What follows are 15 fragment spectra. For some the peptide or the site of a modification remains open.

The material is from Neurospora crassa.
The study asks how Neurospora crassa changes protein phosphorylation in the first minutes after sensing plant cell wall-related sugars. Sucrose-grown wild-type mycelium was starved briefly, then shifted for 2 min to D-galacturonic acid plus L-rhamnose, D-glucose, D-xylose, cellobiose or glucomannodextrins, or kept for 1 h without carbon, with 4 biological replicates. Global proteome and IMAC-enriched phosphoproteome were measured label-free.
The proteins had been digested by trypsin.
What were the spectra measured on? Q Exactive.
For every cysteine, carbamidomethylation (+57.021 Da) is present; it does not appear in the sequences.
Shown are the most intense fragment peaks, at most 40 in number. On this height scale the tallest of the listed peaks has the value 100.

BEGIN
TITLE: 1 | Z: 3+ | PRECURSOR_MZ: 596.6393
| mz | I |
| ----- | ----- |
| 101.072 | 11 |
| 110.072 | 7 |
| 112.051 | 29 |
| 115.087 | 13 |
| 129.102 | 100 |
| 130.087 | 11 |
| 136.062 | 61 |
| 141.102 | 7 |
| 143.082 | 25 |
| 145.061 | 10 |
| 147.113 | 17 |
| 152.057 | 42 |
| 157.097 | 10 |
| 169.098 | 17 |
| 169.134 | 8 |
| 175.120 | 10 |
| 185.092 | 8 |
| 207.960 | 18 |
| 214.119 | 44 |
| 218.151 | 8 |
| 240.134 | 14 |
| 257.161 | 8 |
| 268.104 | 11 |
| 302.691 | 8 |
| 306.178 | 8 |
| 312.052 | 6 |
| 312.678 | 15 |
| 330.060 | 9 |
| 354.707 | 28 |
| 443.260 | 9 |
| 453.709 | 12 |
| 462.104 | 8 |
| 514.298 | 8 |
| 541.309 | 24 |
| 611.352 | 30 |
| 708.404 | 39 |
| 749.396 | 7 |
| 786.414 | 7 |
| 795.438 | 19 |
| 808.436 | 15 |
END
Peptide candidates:
- SGQKTS(ph)PVKSPPAGPAAK - fair
- SGQKT(ph)SPVKSPPAGPAAK - speculative
The fragments leave the site open.
Protein: polynucleotide adenylyltransferase (NCU00538, Q7SDK6) | Taxon: Neurospora crassa | Measured neutral mass: 1786.896 Da
Fragment ions (first sequence): 101.072 (Imm-Q), 129.102 (y1-H2O), 130.087 (y1-NH3), 145.061 (b2), 147.113 (y1), 218.151 (y2), 240.134 (int(PAA)), 306.178 (y7²⁺), 354.707 (y8²⁺), 443.260 (y5), 514.298 (y6), 611.352 (y7), 708.404 (y8), 749.396 (y15-H2O²⁺), 795.438 (y9)

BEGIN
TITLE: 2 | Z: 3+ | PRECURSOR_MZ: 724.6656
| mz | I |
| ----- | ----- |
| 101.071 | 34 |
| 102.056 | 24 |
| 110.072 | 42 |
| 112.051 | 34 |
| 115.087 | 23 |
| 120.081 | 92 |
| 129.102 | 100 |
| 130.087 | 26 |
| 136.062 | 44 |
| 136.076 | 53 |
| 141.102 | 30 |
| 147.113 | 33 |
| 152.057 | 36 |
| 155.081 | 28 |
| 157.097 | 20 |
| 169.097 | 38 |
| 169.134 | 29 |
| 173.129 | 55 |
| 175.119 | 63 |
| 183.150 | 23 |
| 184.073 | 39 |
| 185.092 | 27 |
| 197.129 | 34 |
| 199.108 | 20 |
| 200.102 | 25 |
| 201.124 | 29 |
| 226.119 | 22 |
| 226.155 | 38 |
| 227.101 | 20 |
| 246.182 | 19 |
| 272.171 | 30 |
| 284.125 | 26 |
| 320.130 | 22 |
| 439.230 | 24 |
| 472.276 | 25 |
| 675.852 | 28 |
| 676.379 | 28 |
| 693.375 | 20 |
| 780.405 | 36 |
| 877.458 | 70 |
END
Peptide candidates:
- SSDPALSHS(ph)YGLPSYQNLR - speculative
- SSDPALS(ph)HSYGLPSYQNLR - speculative
- SSDPALSHSY(ph)GLPSYQNLR - speculative
- S(ph)SDPALSHSYGLPSYQNLR - speculative
The fragments leave the site open.
Measured neutral mass: 2170.975 Da
Fragment ions (first sequence): 101.071 (Imm-Q), 110.072 (Imm-H), 136.076 (Imm-Y), 175.119 (y1), 284.125 (int(DPA)), 439.230 (y7²⁺), 693.375 (y5), 780.405 (y6), 877.458 (y7)

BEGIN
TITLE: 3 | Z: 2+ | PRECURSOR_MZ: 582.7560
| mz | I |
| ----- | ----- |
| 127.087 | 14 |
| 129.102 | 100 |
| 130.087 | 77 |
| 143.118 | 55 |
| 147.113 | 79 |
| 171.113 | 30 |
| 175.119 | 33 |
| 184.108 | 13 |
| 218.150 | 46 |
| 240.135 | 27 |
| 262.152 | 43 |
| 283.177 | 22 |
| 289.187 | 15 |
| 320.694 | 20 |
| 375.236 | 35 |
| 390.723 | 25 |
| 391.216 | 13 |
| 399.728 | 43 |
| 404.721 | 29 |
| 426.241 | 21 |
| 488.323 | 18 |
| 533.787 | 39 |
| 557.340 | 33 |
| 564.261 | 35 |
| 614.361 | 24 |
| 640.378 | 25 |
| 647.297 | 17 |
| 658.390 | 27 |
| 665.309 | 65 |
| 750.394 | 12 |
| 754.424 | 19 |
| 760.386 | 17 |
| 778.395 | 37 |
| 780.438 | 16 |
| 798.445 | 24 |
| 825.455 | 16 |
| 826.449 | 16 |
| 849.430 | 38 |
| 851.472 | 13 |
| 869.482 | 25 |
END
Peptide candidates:
- VAS(ph)ATS(ph)LLSR - good
- VAS(ph)AT(ph)SLLSR - speculative
The fragments leave the site open.
Formula: C42H79N13O21P2 | Calculated monoisotopic mass: 1163.4989 Da | Protein: Uncharacterized protein (NCU03284, Q7SDX1) | Taxon: Neurospora crassa | Measured neutral mass: 1163.497 Da
Fragment ions (first sequence): 143.118 (a2), 171.113 (b2), 175.119 (y1), 240.135 (b3-H3PO4), 262.152 (y2), 375.236 (y3), 488.323 (y4), 557.340 (y5-H3PO4), 658.390 (y6-H3PO4)

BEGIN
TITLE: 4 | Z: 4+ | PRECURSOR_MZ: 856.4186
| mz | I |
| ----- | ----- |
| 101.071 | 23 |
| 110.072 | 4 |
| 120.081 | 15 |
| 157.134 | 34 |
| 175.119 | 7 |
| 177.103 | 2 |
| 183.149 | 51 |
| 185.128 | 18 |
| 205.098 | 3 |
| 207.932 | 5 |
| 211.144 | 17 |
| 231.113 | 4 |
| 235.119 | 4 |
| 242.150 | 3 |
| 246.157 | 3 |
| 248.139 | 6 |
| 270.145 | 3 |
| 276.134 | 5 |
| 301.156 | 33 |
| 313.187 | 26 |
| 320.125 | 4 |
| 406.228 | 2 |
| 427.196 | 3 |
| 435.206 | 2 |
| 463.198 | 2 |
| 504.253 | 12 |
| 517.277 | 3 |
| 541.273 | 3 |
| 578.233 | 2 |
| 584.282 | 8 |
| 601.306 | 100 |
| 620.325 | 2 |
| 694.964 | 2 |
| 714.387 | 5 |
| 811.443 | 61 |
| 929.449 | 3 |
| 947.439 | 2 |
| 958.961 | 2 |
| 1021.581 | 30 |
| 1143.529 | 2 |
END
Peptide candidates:
- AIQFGFDES(ph)PAITHSTPHAAGSVPIPIPGSNAR - speculative
- AIQFGFDESPAITHSTPHAAGS(ph)VPIPIPGSNAR - speculative
- AIQFGFDESPAITHST(ph)PHAAGSVPIPIPGSNAR - speculative
- AIQFGFDESPAITHS(ph)TPHAAGSVPIPIPGSNAR - speculative
The fragments leave the site open.
Protein: MIF4G domain-containing protein (NCU07868, U9WGE0) | Taxon: Neurospora crassa | Measured neutral mass: 3421.645 Da
Fragment ions (first sequence): 101.071 (Imm-Q), 110.072 (Imm-H), 120.081 (Imm-F), 157.134 (a2), 175.119 (y1), 177.103 (int(FG-CO)), 183.149 (int(PI-CO)), 185.128 (b2), 205.098 (int(FG)), 211.144 (int(PI)), 235.119 (int(PH)), 242.150 (int(IQ)), 246.157 (y2), 248.139 (int(QF-CO)), 276.134 (int(QF)), 301.156 (y6²⁺), 313.187 (b3), 320.125 (int(GFD)), 406.228 (y8²⁺), 427.196 (int(THST)), 504.253 (y5), 517.277 (b5), 584.282 (y6-NH3), 601.306 (y6), 714.387 (y7), 811.443 (y8), 1021.581 (y10)

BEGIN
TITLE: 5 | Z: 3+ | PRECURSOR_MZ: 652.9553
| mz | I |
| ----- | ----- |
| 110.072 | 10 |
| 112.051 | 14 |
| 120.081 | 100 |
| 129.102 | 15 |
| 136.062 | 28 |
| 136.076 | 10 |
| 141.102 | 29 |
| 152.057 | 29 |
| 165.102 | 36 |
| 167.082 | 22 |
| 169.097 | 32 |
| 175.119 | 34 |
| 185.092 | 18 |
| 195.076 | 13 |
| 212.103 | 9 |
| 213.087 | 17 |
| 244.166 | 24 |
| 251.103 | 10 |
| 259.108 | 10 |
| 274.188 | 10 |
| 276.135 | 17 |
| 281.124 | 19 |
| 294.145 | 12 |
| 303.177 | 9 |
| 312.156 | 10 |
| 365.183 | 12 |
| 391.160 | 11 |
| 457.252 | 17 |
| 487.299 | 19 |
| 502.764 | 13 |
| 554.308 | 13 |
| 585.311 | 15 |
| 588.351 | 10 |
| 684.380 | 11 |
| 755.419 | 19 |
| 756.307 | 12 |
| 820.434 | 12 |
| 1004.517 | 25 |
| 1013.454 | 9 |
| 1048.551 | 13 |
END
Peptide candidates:
- FQDPSS(ph)PNPSTMTPSKR - fair
- FQDPS(ph)SPNPSTMTPSKR - speculative
The fragments leave the site open.
Protein: Wings apart-like protein C-terminal domain-containing protein (NCU01445, Q1K4R4) | Taxon: Neurospora crassa | Measured neutral mass: 1955.844 Da
Fragment ions (first sequence): 120.081 (Imm-F), 175.119 (y1), 259.108 (b2-NH3), 276.135 (b2), 391.160 (b3), 487.299 (y4), 502.764 (y9²⁺), 588.351 (y5), 820.434 (y7), 1004.517 (y9)

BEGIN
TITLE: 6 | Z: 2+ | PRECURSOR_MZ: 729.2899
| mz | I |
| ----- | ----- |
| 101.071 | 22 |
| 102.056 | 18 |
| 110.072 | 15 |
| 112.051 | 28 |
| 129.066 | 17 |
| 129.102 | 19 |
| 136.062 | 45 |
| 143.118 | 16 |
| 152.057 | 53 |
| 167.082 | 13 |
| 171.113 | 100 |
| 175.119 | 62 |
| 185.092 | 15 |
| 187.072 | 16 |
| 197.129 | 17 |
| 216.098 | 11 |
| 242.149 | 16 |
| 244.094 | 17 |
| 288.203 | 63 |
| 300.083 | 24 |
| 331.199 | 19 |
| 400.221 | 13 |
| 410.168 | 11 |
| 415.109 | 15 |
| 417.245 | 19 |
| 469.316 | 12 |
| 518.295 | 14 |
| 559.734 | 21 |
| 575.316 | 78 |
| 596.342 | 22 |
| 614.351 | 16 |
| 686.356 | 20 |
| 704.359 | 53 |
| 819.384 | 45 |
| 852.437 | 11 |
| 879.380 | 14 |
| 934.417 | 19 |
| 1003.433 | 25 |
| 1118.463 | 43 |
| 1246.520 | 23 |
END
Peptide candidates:
- LGADS(ph)DDEGTEIR - firm
Formula: C54H89N16O29P | Calculated monoisotopic mass: 1456.5719 Da | Protein: TORC1 subunit TCO89 (NCU04795, Q7S6P0) | Taxon: Neurospora crassa | Measured neutral mass: 1456.565 Da
Fragment ions: 101.071 (int(GA-CO)), 102.056 (Imm-E), 129.066 (int(GA)), 143.118 (a2), 171.113 (b2), 175.119 (y1), 187.072 (int(AD)), 242.149 (b3), 244.094 (int(GAD)), 288.203 (y2), 400.221 (y3-NH3), 417.245 (y3), 518.295 (y4), 559.734 (y10-H3PO4²⁺), 575.316 (y5), 704.359 (y6), 819.384 (y7), 934.417 (y8), 1003.433 (y9-H3PO4), 1118.463 (y10-H3PO4), 1246.520 (y12-H3PO4)

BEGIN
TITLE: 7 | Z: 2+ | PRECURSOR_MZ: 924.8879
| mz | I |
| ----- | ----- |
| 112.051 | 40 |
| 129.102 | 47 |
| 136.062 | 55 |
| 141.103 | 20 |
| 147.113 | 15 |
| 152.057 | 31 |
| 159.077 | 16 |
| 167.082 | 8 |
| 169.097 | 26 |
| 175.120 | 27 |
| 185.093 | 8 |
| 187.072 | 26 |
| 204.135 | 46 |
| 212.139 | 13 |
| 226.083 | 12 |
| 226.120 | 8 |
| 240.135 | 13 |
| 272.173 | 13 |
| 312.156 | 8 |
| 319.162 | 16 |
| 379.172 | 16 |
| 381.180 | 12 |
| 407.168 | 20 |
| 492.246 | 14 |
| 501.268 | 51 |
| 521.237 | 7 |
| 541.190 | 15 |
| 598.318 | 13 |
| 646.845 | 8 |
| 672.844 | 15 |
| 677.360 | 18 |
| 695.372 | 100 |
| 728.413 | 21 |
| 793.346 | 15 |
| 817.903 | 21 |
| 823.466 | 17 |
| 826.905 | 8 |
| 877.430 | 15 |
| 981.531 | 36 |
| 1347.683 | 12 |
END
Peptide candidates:
- ADS(ph)SSELGTKPPS(ph)LDGK - speculative
- ADSS(ph)SELGTKPPS(ph)LDGK - speculative
- ADSSS(ph)ELGTKPPS(ph)LDGK - speculative
The fragments leave the site open.
Protein: R3H domain-containing protein (NCU01019, Q1K8D1) | Taxon: Neurospora crassa | Measured neutral mass: 1847.761 Da
Fragment ions (first sequence): 129.102 (y1-H2O), 147.113 (y1), 159.077 (a2), 187.072 (b2), 204.135 (y2), 319.162 (y3), 501.268 (y5-H3PO4), 598.318 (y6-H3PO4), 695.372 (y7-H3PO4), 793.346 (y7), 823.466 (y8-H3PO4), 981.531 (y10-H3PO4)

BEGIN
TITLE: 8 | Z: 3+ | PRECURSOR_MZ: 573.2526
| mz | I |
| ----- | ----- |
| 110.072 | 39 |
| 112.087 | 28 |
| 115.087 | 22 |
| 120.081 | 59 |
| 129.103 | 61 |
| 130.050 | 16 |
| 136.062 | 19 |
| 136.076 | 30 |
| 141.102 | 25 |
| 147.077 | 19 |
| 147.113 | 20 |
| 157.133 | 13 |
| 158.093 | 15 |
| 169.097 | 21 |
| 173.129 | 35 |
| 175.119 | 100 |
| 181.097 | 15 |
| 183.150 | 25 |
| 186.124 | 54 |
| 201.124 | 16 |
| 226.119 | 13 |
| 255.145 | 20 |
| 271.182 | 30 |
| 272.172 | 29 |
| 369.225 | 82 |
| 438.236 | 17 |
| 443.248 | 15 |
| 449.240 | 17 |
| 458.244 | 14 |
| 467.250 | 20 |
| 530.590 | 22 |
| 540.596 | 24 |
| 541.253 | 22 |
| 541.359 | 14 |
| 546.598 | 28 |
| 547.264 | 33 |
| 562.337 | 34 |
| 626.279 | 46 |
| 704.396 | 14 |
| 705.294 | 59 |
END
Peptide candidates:
- GNDRFDYGRST(ph)PPR - fair
- GNDRFDYGRS(ph)TPPR - speculative
The fragments leave the site open.
Protein: RNA binding protein Nrd1 (NCU01695, Q7RY25) | Taxon: Neurospora crassa | Measured neutral mass: 1716.736 Da
Fragment ions (first sequence): 112.087 (Imm-R-NH3), 120.081 (Imm-F), 136.076 (Imm-Y), 158.093 (y1-NH3), 175.119 (y1), 255.145 (y2-NH3), 272.172 (y2), 369.225 (y3), 458.244 (y8-H3PO4²⁺), 540.596 (parent-H3PO4³⁺), 626.279 (b11-H3PO4²⁺), 705.294 (b6)

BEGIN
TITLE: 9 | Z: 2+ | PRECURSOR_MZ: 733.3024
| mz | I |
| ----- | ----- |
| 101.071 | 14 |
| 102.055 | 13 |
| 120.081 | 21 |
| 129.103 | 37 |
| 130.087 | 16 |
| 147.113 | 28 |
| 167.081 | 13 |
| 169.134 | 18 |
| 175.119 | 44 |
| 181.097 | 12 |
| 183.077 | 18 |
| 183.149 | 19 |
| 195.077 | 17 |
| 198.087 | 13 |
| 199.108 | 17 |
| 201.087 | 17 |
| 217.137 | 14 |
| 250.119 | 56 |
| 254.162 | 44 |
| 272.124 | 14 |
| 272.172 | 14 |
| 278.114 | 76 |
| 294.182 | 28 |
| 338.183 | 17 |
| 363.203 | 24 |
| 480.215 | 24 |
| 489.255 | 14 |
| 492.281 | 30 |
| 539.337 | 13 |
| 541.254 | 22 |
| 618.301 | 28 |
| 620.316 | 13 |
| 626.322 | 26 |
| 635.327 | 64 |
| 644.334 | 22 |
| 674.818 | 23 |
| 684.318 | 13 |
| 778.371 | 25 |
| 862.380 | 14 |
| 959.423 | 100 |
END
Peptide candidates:
- RPSS(ph)MPGT(ph)PTFK - tentative
- RPS(ph)SMPGT(ph)PTFK - speculative
The fragments leave the site open.
Protein: CBM21 domain-containing protein (NCU08779, U9W3Q8) | Taxon: Neurospora crassa | Measured neutral mass: 1464.590 Da
Fragment ions (first sequence): 120.081 (Imm-F), 129.103 (y1-H2O), 130.087 (y1-NH3), 147.113 (y1), 254.162 (b2), 294.182 (y2), 492.281 (y4), 541.254 (b5-H3PO4), 684.318 (parent-H3PO4²⁺)

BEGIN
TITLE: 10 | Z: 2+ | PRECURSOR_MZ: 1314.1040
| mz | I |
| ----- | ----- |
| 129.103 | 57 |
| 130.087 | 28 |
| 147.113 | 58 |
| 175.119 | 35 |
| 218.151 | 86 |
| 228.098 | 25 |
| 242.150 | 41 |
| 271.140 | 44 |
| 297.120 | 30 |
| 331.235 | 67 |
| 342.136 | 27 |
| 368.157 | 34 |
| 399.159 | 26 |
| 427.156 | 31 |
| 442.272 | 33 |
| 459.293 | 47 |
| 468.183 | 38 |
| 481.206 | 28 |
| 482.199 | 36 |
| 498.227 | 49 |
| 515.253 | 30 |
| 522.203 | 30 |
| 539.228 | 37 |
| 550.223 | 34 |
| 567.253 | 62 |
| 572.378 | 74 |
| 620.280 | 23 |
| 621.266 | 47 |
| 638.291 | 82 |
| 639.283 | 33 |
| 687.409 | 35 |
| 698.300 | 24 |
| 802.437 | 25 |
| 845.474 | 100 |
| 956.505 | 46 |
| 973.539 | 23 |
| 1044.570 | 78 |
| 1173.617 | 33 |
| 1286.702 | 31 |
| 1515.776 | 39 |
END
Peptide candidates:
- ASS(ph)SANGVMNINDLEAQGTDLQIAK - speculative
- ASSS(ph)ANGVMNINDLEAQGTDLQIAK - speculative
- AS(ph)SSANGVMNINDLEAQGTDLQIAK - speculative
The fragments leave the site open.
Protein: DUF6699 domain-containing protein (NCU05498, Q7S6U1) | Taxon: Neurospora crassa | Measured neutral mass: 2626.193 Da
Fragment ions (first sequence): 129.103 (y1-H2O), 130.087 (y1-NH3), 147.113 (y1), 218.151 (y2), 228.098 (b3-H3PO4), 242.150 (int(LQ)), 271.140 (int(NGV)), 331.235 (y3), 442.272 (y4-NH3), 459.293 (y4), 572.378 (y5), 687.409 (y6), 845.474 (y8), 956.505 (y9-NH3), 973.539 (y9), 1044.570 (y10), 1173.617 (y11), 1286.702 (y12), 1515.776 (y14)

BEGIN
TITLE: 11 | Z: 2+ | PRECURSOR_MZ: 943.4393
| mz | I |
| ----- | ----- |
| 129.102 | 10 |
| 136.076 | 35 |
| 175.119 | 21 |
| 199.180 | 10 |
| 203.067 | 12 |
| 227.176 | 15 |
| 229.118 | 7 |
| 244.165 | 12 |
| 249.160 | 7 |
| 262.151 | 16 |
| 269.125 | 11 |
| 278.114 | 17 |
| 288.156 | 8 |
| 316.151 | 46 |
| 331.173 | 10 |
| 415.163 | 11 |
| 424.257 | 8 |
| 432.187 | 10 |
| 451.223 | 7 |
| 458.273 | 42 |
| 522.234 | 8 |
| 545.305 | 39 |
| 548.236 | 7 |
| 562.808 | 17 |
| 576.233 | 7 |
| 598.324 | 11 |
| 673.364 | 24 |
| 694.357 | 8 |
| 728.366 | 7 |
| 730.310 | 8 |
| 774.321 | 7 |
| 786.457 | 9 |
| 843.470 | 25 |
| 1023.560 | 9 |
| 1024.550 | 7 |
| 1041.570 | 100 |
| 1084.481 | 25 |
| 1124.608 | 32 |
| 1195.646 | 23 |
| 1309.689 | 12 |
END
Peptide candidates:
- SDIYNAT(ph)PTGLQSPVSR - firm
Formula: C77H125N22O31P | Calculated monoisotopic mass: 1884.8619 Da | Protein: Uncharacterized protein (NCU07695, V5IM21) | Taxon: Neurospora crassa | Measured neutral mass: 1884.864 Da
Fragment ions: 136.076 (Imm-Y), 175.119 (y1), 203.067 (b2), 229.118 (int(DI)), 262.151 (y2), 278.114 (int(YN)), 288.156 (a3), 316.151 (b3), 458.273 (y4), 545.305 (y5), 562.808 (y11-H3PO4²⁺), 576.233 (b5-NH3), 598.324 (y12-H3PO4²⁺), 673.364 (y6), 843.470 (y8), 1023.560 (y10-H2O), 1024.550 (y10-NH3), 1041.570 (y10), 1124.608 (y11-H3PO4), 1195.646 (y12-H3PO4), 1309.689 (y13-H3PO4)

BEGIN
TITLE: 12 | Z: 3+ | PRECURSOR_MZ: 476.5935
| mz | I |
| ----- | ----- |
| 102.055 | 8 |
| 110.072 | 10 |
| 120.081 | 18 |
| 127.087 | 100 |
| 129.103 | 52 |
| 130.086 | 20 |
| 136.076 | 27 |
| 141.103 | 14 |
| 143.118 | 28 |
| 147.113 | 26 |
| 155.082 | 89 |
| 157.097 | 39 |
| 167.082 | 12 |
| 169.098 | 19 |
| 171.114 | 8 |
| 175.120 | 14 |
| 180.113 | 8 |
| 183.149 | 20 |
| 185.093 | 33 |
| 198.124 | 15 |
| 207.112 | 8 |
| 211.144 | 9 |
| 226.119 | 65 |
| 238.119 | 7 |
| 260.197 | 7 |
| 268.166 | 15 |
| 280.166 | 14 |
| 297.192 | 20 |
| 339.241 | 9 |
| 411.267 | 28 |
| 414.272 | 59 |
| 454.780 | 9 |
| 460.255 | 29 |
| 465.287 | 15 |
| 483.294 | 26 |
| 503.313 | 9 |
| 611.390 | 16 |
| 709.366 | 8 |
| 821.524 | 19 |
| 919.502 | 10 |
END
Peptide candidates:
- GPAVPSPLKS(ph)PGLK - firm
Formula: C62H107N16O20P | Calculated monoisotopic mass: 1426.7585 Da | Protein: Condensin complex subunit 2 (NCU02828, Q7SCS0) | Taxon: Neurospora crassa | Measured neutral mass: 1426.759 Da
Fragment ions: 127.087 (a2), 129.103 (y1-H2O), 130.086 (y1-NH3), 141.103 (int(PA-CO)), 143.118 (int(AV-CO)), 147.113 (y1), 155.082 (b2), 157.097 (int(PS-CO)), 167.082 (int(PS-H2O)), 169.098 (int(PA)), 171.114 (int(AV)), 183.149 (int(PL-CO)), 185.093 (int(PS)), 198.124 (a3), 211.144 (int(PL)), 226.119 (b3), 260.197 (y2), 268.166 (int(PAV)), 339.241 (int(PLK)), 411.267 (y8-H3PO4²⁺), 414.272 (y4), 454.780 (y9-H3PO4²⁺), 460.255 (y8²⁺), 483.294 (y5-H3PO4), 503.313 (y10-H3PO4²⁺), 611.390 (y6-H3PO4), 709.366 (y6), 821.524 (y8-H3PO4), 919.502 (y8)

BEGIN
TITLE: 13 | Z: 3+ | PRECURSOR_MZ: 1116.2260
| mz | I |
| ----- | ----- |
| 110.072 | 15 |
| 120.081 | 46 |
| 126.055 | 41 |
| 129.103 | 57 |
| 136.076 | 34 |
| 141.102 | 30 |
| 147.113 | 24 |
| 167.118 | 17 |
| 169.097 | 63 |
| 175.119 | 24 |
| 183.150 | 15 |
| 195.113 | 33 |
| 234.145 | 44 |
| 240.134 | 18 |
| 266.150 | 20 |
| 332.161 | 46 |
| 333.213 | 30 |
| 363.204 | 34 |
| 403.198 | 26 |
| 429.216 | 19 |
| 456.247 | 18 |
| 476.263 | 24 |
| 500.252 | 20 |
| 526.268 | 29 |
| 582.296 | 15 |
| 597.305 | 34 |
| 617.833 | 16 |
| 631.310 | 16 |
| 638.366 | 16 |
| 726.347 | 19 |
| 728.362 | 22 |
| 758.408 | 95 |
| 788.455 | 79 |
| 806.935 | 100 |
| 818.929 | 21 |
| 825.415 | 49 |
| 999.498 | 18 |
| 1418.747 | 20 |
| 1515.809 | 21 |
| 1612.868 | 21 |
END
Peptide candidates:
- S(ph)GKKSPAPPPAYAPAYAPPPAYEAVPTSAVVSK - tentative
- SGKKS(ph)PAPPPAYAPAYAPPPAYEAVPTSAVVSK - speculative
The fragments leave the site open.
Protein: dolichyl-phosphate-mannose--protein mannosyltransferase (NCU01912, V5IRE4) | Taxon: Neurospora crassa | Measured neutral mass: 3345.656 Da
Fragment ions (first sequence): 129.103 (y1-H2O), 136.076 (Imm-Y), 141.102 (int(PA-CO)), 147.113 (y1), 167.118 (int(PP-CO)), 169.097 (int(PA)), 195.113 (int(PP)), 234.145 (y2), 240.134 (int(APA)), 266.150 (int(PAP)), 332.161 (int(PAY)), 333.213 (y3), 363.204 (int(PAPP)), 403.198 (int(PAYA)), 429.216 (int(PPAY)), 456.247 (int(PTSAV)), 500.252 (int(PPAYA)), 526.268 (int(PPPAY)), 597.305 (int(PPPAYA)), 617.833 (b13-H3PO4²⁺), 631.310 (b12²⁺), 638.366 (b7-H3PO4), 758.408 (y15²⁺), 788.455 (y8), 806.935 (y16²⁺), 818.929 (b17-H3PO4²⁺), 1418.747 (y14), 1515.809 (y15), 1612.868 (y16)

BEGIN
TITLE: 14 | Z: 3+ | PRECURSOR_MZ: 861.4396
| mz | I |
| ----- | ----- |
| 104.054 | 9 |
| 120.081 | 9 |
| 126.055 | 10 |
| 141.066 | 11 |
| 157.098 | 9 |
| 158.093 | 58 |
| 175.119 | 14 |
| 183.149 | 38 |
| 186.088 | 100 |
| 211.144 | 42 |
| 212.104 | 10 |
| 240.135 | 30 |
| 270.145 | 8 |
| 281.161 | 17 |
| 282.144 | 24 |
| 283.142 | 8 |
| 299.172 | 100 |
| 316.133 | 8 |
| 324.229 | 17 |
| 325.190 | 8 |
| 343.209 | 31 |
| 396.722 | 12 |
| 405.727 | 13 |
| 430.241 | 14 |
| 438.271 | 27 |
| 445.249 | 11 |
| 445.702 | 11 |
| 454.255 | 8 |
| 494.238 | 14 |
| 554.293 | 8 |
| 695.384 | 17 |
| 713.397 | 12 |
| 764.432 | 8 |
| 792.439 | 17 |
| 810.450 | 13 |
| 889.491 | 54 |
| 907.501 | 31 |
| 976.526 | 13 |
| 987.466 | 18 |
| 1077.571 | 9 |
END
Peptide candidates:
- NAIPIINPATGITMTSPPPS(ph)VSPAR - fair
- NAIPIINPATGITMTS(ph)PPPSVSPAR - speculative
- NAIPIINPATGITMTSPPPSVS(ph)PAR - speculative
The fragments leave the site open.
Protein: Uncharacterized protein (NCU01559, Q1K4Y0) | Taxon: Neurospora crassa | Measured neutral mass: 2581.297 Da
Fragment ions (first sequence): 104.054 (Imm-M), 158.093 (a2), 175.119 (y1), 183.149 (int(IP-CO)), 186.088 (b2), 211.144 (int(IP)), 212.104 (int(NP)), 270.145 (int(PAT)), 281.161 (b3-H2O), 282.144 (b3-NH3), 283.142 (int(NPA)), 299.172 (b3), 324.229 (int(IPI)), 325.190 (int(INP)), 343.209 (y3), 396.722 (y8-H3PO4²⁺), 430.241 (y4), 438.271 (int(PIIN)), 445.249 (y9-H3PO4²⁺), 494.238 (y9²⁺), 695.384 (y7-H3PO4), 792.439 (y8-H3PO4), 889.491 (y9-H3PO4), 976.526 (y10-H3PO4), 987.466 (y9), 1077.571 (y11-H3PO4)

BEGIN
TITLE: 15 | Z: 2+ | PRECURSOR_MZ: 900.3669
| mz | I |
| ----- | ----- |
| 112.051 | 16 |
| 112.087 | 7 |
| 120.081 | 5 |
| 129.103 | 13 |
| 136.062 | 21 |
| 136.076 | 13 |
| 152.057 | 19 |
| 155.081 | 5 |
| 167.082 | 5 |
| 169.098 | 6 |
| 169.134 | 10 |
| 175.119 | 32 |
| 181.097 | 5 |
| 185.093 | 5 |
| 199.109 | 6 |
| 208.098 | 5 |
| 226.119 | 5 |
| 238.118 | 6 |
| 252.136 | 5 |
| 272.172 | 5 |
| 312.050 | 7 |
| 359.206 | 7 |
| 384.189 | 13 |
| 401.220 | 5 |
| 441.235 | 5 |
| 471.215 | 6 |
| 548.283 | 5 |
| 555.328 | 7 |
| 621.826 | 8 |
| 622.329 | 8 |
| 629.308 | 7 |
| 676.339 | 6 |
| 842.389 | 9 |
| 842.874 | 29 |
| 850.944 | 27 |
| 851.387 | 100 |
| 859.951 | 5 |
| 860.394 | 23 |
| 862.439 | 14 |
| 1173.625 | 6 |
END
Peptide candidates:
- RMNS(ph)QSQQMPMPER - fair
- RMNSQS(ph)QQMPMPER - speculative
The fragments leave the site open.
Protein: Protein kinase Yak1 (prk-2, Q7SBT7) | Taxon: Neurospora crassa | Measured neutral mass: 1798.719 Da
Fragment ions (first sequence): 112.087 (Imm-R-NH3), 175.119 (y1), 384.189 (y3-NH3), 401.220 (y3), 471.215 (b4-H3PO4), 629.308 (y5), 851.387 (parent-H3PO4²⁺)